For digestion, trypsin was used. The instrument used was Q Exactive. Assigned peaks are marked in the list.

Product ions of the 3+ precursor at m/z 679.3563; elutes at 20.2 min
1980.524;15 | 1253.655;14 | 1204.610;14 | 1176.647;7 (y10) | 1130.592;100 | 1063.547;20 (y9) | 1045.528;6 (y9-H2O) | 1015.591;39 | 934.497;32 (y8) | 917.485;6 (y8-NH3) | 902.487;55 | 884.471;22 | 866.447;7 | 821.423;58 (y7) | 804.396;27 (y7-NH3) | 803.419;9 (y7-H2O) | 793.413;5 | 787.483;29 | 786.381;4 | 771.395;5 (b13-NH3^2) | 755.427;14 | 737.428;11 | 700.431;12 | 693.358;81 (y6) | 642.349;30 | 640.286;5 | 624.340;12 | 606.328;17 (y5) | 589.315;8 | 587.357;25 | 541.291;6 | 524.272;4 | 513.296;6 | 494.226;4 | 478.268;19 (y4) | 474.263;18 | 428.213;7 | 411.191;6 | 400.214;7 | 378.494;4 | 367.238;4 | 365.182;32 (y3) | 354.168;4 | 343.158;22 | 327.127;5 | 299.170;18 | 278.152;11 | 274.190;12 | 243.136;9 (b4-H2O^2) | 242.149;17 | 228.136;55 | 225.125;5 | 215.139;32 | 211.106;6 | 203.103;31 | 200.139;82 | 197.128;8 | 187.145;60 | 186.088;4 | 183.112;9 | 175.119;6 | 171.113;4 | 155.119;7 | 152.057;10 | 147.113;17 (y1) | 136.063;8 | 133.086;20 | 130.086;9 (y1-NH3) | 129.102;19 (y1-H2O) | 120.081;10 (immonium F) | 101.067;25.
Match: RAFQN[+0.9840]LEIELQSQLAM[+15.9949]K (prob. 0.65); RAFQ[+0.9840]NLEIELQSQLAM[+15.9949]K (prob. 0.15); RAFQNLEIELQSQLAM[+15.9949]K isolated at M+1 (prob. 0.05)
A deamidated peptide is hard to tell from a heavier isotope of the unmodified one.
Precursor neutral mass: 2035.047 Da